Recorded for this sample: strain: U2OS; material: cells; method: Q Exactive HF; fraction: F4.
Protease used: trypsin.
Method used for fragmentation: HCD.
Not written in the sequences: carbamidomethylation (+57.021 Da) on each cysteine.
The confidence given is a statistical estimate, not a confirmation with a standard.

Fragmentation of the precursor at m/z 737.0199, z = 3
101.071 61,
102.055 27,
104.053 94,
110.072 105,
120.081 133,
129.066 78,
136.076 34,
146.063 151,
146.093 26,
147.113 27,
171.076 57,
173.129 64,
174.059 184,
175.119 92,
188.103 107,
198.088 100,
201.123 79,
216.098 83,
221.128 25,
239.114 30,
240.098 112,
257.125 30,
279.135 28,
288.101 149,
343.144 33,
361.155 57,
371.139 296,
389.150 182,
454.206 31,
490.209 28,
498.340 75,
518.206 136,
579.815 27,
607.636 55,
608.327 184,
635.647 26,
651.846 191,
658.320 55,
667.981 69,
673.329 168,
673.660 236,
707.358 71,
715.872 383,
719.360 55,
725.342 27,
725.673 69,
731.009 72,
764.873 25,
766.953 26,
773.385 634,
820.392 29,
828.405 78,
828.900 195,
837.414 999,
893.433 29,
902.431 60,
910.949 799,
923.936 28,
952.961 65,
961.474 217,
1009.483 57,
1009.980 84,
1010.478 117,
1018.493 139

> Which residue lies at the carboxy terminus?
Arginine [R].

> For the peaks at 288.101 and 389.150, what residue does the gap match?
The gap equals 101.049 and corresponds to threonine (T), which has a residue mass of 101.048.

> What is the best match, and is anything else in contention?
  [+42.0106]-MNTFQDQSGSSSNREPLLR	0.99

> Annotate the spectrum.
m/z 837.414: y15++
m/z 910.949: y16++
m/z 773.385: y14++
m/z 715.872: y13++
m/z 371.139: b3-H2O
m/z 961.474: y17++
m/z 828.900: y15-NH3++
m/z 651.846: y12++
m/z 174.059: b1
m/z 608.327: y11++
m/z 389.150: b3
m/z 146.063: a1
m/z 288.101: b2
m/z 1018.493: y18++
m/z 518.206: b4-H2O
m/z 120.081: immonium F
m/z 1010.478: y18-NH3++ isotope
m/z 188.103: int. NT-CO
m/z 198.088: int. NT-H2O
m/z 104.053: immonium M
m/z 175.119: y1
m/z 1009.980: y18-NH3++
m/z 216.098: int. NT
m/z 828.405: y15-H2O++
m/z 498.340: y4
m/z 731.009: prec-H2O+++
m/z 707.358: y13-NH3++
m/z 952.961: y17-NH3++
m/z 101.071: immonium Q
m/z 902.431: y16-NH3++
m/z 1009.483: y18-H2O++
m/z 361.155: a3
m/z 607.636: y16+++
m/z 102.055: immonium E
m/z 579.815: y10++
m/z 764.873: y14-NH3++